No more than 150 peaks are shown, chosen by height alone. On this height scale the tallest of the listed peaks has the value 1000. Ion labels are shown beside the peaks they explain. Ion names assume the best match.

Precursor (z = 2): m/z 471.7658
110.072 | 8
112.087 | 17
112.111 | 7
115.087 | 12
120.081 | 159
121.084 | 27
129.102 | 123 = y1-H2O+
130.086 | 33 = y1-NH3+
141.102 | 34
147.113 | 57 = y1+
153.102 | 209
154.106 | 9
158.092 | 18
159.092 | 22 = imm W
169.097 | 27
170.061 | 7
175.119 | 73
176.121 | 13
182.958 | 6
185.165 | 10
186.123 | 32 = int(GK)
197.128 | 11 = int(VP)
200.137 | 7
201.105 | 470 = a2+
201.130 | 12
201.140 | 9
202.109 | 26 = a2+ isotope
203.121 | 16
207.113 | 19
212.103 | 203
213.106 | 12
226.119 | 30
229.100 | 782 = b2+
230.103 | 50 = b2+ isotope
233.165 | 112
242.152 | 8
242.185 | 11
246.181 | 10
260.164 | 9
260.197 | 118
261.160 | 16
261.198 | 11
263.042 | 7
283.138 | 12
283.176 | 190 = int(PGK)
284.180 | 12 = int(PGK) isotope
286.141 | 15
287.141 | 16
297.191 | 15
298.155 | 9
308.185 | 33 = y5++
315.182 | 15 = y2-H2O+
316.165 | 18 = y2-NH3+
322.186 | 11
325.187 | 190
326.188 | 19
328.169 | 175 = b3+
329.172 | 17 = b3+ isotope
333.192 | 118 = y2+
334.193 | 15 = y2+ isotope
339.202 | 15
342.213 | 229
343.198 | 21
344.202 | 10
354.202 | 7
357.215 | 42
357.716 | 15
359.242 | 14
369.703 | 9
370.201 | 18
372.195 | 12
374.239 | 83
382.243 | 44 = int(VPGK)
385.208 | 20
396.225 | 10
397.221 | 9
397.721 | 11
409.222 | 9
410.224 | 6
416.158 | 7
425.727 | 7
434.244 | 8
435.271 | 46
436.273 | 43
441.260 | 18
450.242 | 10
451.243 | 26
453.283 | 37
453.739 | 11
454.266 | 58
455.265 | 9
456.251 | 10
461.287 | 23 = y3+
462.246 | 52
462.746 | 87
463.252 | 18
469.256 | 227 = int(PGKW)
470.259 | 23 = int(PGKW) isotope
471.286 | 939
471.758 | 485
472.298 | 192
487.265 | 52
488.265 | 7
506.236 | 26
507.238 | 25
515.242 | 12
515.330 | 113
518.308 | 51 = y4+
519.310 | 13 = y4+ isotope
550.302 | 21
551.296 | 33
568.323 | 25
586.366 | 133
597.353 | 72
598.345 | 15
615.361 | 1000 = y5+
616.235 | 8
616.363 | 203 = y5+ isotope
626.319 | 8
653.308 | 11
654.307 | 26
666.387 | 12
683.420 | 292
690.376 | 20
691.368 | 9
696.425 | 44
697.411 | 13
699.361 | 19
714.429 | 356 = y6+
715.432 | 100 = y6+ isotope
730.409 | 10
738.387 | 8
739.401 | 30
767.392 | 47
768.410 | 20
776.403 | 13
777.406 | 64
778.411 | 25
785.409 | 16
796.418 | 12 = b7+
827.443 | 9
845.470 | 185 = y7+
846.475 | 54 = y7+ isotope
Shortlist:
  PMVPGKWK, probability 0.99
Formula: C45H71N11O9S; Calculated monoisotopic mass: 941.5157 Da; Precursor mass error: +1.4 ppm; Matched intensity: 46%; Backbone bonds with an ion: 7 of 7; Species: Akkermansia muciniphila; Observed mass: 941.517 Da; Order not shown by the fragments: none

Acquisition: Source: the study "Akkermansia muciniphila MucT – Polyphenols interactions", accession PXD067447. Sample species: Akkermansia muciniphila ATCC BAA-835. The sample: strain: MucT (ATCC BAA-835); material: cells; medium: basal medium; treatment: vehicle control; time: 21 h. Digestion of the proteins employed trypsin. For these measurements the instrument was Orbitrap Exploris 480 and fragmentation was done by HCD.